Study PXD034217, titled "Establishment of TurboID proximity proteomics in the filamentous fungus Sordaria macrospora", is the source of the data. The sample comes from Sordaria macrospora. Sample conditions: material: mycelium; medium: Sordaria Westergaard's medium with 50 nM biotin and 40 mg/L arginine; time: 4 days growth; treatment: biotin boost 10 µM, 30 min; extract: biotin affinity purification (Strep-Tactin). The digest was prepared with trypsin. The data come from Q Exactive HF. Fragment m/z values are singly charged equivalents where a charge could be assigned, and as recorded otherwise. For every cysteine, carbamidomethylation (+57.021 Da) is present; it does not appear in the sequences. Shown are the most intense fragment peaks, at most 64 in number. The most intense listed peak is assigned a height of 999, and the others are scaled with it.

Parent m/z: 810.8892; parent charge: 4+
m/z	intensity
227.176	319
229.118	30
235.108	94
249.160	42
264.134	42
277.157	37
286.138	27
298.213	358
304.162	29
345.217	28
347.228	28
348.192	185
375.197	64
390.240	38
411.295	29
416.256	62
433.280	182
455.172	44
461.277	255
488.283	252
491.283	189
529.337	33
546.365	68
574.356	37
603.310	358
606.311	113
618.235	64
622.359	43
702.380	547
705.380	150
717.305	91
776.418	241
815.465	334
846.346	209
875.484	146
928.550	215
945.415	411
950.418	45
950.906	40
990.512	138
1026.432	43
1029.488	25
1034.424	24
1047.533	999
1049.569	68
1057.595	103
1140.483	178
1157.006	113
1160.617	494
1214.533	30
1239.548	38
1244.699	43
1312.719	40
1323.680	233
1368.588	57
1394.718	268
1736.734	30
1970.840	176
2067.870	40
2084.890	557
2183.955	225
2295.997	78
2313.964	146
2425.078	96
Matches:
#1 MADHYVEVPGGTNNHNYANVELIVDIAER (almost certain)
PTMs: none | Theoretical neutral mass: 3239.5306 Da | Precursor error: -0.9 ppm | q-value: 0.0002 | From protein: Biotin carboxylase (SMACR_09567, A0A8S8ZG96) | Position in protein: 105-133 | Organism: Sordaria macrospora
Explained peaks: {"b19": 2084.890, "y6": 702.380, "b8": 945.415, "y5": 603.310, "y7": 815.465, "internal-LI": 227.176, "y4": 488.283, "b20": 2183.955, "y8": 928.550, "b7": 846.346, "b18": 1970.840, "b21(2+)": 1157.006, "y9": 1057.595, "internal-YA": 235.108, "b6": 717.305, "b21-17": 2295.997, "y3": 375.197, "b5": 618.235, "b17(2+)": 950.418, "b4": 455.172, "b19-17": 2067.870, "b12-18": 1239.548, "b16": 1736.734, "internal-VE": 229.118, "y2": 304.162, "b19-17(2+)": 1034.424}